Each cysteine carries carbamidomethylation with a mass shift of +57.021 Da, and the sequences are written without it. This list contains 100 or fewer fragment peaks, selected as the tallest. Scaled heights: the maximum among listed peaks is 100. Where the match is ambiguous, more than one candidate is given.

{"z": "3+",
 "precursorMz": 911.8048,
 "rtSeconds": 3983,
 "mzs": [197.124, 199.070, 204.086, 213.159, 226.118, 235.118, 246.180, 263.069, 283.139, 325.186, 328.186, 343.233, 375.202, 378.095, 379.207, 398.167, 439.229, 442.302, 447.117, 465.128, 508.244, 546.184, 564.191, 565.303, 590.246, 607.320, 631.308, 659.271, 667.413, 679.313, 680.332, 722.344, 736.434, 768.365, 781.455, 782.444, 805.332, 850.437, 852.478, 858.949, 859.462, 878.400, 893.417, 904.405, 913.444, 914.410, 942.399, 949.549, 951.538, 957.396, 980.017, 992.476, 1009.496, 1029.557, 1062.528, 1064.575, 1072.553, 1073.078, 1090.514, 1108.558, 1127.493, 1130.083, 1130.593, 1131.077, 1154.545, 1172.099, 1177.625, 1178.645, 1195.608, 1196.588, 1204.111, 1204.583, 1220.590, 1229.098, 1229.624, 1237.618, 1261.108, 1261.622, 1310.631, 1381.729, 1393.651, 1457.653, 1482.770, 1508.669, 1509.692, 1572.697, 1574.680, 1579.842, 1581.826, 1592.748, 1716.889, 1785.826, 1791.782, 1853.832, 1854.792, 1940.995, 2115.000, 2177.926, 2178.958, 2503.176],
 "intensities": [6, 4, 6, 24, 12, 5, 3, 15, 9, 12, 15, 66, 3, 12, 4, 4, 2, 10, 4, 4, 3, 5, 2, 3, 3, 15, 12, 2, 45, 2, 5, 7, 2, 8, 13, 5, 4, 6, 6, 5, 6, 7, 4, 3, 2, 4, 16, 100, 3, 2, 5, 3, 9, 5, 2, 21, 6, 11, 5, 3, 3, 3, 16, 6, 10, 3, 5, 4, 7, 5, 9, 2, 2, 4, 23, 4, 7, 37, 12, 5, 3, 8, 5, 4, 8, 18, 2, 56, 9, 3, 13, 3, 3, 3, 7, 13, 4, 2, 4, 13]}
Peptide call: LVDM[+15.9949]DSVQIHPTGFIDPANPQVPVK, secure
Modifications: oxidation on M4; Formula: C122H193N31O38S; Matched intensity: 57%; Bonds covered: 17 of 24; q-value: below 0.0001; From protein: Fumarate reductase (SMACR_07424, A0A8S8ZMB7); Residues: 326-350
Fragment matches: [(949.55, "y9"), (343.23, "y3"), (1579.84, "y15"), (667.41, "y6"), (213.16, "b2"), (1064.58, "y10"), (328.19, "b3"), (263.07, "int. DM[+15.9949]"), (607.32, "int. PANPQV"), (1941.00, "y18-NH3"), (781.46, "y7"), (1716.89, "y16"), (226.12, "int. PQ"), (325.19, "int. PQV"), (631.31, "int. PTGFID"), (378.10, "int. DM[+15.9949]D"), (1154.55, "b10"), (442.30, "y4"), (283.14, "int. PAN"), (1261.11, "y23(2+)"), (852.48, "y8"), (850.44, "y16-NH3(2+)"), (1381.73, "y13"), (235.12, "int. HP"), (1482.77, "y14"), (858.95, "y16(2+)"), (379.21, "int. QIH"), (465.13, "int. DM[+15.9949]DS"), (398.17, "int. DPAN"), (590.25, "b5"), (1130.08, "y21(2+)"), (904.41, "b8"), (246.18, "y2"), (659.27, "b6-H2O"), (439.23, "int. NPQV")]

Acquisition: In terms of species, the sample is from Sordaria macrospora. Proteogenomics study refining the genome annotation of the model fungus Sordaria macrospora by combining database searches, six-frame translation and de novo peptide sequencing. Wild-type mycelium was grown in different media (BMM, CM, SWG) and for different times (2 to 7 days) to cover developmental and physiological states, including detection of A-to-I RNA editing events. Sample conditions: strain: R19027 (wild type); genotype: wild type; genome: PRJNA391581; material: mycelium; time: 7 days; medium: BMM liquid medium; method: trypsin digestion, pH 8. Cleaved with trypsin.